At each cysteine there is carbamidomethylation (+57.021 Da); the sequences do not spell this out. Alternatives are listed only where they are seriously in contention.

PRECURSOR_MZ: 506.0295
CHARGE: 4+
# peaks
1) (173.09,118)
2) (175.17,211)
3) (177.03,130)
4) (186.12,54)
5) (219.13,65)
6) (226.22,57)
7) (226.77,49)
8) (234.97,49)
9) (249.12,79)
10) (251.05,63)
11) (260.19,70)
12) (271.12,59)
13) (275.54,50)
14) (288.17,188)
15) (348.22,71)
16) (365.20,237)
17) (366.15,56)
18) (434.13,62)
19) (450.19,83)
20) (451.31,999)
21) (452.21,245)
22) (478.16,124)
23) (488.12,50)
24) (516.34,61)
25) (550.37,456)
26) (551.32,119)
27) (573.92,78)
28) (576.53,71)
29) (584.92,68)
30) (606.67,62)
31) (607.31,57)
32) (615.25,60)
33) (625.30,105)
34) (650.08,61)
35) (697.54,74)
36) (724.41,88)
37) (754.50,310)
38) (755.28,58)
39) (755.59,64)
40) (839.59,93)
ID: LNHIFVDKNSVGFVYLR
Chance of being right: 0.99
Mods: none
Elemental formula: C95H145N25O24
Theoretical neutral mass: 2020.0894 Da
Precursor mass error: -0.3 ppm
Intensity explained: 70%
Bonds covered: 12 of 16
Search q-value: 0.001
Observed mass: 2020.089 Da
Order not shown by the fragments: L1-H3, K8-S10
Peak assignments:
- 175.17: y1
- 226.22: y3²⁺
- 288.17: y2
- 348.22: b3-NH3
- 365.20: b3
- 366.15: b3 M+1
- 451.31: y3
- 452.21: y3 M+1
- 478.16: b4
- 550.37: y4
- 551.32: y4 M+1
- 584.92: b10²⁺
- 607.31: b5-H2O
- 625.30: b5
- 697.54: y5
- 724.41: b6
- 754.50: y6
- 839.59: b7

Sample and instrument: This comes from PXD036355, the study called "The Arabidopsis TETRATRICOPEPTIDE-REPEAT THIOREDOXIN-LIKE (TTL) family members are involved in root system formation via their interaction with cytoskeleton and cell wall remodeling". The biological material was derived from Arabidopsis thaliana. Sample details: material: seedlings (2-week-old); extract: anti-GFP immunoprecipitate. The proteins underwent trypsin digestion. Acquired on Orbitrap Fusion. The fragment scans are low resolution (about ±0.5 m/z).